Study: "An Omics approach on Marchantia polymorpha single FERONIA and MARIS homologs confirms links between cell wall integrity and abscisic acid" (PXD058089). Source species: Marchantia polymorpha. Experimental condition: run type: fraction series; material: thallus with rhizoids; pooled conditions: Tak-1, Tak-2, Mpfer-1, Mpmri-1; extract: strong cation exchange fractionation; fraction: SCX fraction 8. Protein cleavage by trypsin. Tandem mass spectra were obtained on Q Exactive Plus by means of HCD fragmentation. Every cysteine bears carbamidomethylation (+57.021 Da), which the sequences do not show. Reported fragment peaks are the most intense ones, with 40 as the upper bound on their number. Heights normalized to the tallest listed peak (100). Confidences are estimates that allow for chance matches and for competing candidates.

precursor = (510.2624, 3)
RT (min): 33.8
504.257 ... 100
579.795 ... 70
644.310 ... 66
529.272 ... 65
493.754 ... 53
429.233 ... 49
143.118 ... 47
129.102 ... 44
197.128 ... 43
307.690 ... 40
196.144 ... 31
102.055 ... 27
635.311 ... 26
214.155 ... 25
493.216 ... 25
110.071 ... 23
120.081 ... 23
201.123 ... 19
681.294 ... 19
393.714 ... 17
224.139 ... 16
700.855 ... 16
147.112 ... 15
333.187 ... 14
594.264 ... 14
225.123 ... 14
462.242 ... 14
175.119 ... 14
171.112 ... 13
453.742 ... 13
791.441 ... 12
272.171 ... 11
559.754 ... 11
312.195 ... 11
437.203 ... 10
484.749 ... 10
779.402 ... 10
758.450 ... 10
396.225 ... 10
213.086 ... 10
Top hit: QLETAEAGDVSRPR 0.99
Chemical formula: C62H105N21O24
Monoisotopic mass: 1527.7641 Da
Mass error: +0.8 ppm
Share of listed intensity explained: 52%
Backbone bonds with an ion: 9 of 13
Neutral mass: 1527.765 Da
Residues whose order the peaks leave open: L2-E3, G8-D9, V10-R12
Labelled peaks: 102.055 (imm. E), 175.119 (y1), 214.155 (a2), 224.139 (b2-H2O), 225.123 (b2-NH3), 272.171 (y2), 307.690 (y5 2+), 393.714 (y7 2+), 429.233 (y8 2+), 484.749 (y9-H2O 2+), 493.754 (y9 2+), 504.257 (p-H2O 3+), 529.272 (y10 2+), 579.795 (y11 2+), 635.311 (y12-H2O 2+), 700.855 (y13 2+)
Likely co-fragmented peptide: GIEIHGTAASTCTGR/3 at m/z 510.92, with 171.112 (b2), 333.187 (y3), 493.216 (y4), 594.264 (y5), 681.294 (y6), 779.402 (b8)